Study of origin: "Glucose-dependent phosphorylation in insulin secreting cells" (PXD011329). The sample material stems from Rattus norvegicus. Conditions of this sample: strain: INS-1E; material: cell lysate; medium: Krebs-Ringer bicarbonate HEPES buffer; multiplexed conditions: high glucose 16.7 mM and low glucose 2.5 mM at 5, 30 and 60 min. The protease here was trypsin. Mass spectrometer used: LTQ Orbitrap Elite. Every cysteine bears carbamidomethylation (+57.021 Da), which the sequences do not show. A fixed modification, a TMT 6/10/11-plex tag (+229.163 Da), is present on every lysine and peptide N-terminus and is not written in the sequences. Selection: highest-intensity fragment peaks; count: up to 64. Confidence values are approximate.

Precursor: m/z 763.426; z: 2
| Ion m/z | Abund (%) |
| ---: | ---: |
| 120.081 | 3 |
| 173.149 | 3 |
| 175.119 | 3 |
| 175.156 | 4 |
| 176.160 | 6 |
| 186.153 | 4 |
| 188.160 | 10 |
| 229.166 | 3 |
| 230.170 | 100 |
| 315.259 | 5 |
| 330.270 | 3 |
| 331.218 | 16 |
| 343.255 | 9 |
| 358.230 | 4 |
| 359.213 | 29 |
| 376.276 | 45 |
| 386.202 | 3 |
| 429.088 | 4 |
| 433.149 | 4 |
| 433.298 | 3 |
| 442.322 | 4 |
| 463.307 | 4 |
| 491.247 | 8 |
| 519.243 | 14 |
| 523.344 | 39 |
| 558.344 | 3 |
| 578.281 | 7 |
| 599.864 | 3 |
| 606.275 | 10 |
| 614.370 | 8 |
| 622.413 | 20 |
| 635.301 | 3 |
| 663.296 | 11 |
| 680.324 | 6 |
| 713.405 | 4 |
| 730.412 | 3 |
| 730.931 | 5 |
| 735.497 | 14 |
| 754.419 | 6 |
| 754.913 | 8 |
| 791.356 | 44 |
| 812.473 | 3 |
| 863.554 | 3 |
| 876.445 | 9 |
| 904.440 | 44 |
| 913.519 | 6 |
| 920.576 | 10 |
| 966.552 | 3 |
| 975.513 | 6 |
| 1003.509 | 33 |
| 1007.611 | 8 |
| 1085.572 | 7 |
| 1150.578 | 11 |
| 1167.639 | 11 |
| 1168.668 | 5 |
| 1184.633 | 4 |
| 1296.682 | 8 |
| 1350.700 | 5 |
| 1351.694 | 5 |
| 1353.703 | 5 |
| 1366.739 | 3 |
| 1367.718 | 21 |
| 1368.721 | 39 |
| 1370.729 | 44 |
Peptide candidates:
- ECSGQLVFK (confidence 99%)
Matched intensity: 67%; Cleavages seen: 8 of 8; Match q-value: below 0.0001; Organism: Rattus norvegicus; Observed mass: 1524.837 Da; Order not fixed by the main ion series: none
Assignments: 120.081 is F immonium, 230.170 is whole tag, 331.218 is a1, 359.213 is b1, 376.276 is y1, 386.202 is internal SGQL, 433.149 is internal CSGQ, 491.247 is a2, 519.243 is b2, 523.344 is y2, 578.281 is a3, 606.275 is b3, 622.413 is y3, 635.301 is a4, 663.296 is b4, 735.497 is y4, 754.419 is precursor-H2O^2, 754.913 is precursor-NH3^2, 791.356 is b5, 863.554 is y5, 876.445 is a6, 904.440 is b6, 920.576 is y6, 975.513 is a7, 1003.509 is b7, 1007.611 is y7, 1150.578 is b8, 1167.639 is y8